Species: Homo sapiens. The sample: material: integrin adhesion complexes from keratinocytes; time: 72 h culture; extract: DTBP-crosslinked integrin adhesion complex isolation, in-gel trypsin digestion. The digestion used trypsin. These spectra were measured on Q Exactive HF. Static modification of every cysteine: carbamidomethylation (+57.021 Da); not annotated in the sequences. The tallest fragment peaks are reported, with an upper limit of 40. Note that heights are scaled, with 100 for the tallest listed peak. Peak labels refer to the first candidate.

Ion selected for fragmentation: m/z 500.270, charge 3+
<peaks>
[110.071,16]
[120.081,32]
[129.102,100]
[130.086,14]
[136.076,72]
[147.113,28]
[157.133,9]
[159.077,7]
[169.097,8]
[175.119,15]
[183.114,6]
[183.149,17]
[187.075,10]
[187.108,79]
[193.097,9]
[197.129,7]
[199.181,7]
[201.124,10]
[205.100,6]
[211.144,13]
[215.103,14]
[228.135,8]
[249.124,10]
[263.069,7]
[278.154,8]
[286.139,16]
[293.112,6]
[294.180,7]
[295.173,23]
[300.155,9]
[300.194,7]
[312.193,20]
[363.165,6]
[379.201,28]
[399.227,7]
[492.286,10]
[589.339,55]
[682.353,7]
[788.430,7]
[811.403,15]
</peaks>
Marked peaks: 147.113 = y1 +K, 278.154 = y2 +M, 379.201 = y3 +T, 492.286 = y4 +I, 589.339 = y5 +P, 295.173 = y5^2+, 682.353 = b5, 811.403 = b6 +E, 129.102 = y1-H2O, 130.086 = y1-NH3, 211.144 = b2-NH3, 294.180 = int. PIT-H2O, 312.193 = int. PIT, 136.076 = Imm-Y
Candidates: {"VKQYYEVPITMK": "firm"}
Mods: none
Elemental formula: C70H111N15O19S
Explained intensity: 54%
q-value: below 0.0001
Protein: Coiled-coil domain-containing protein 80 (CCDC80, Q76M96)
Location: 723-734
Species: Homo sapiens
Precursor neutral mass: 1497.788 Da
Order not shown by the fragments: V1-Y5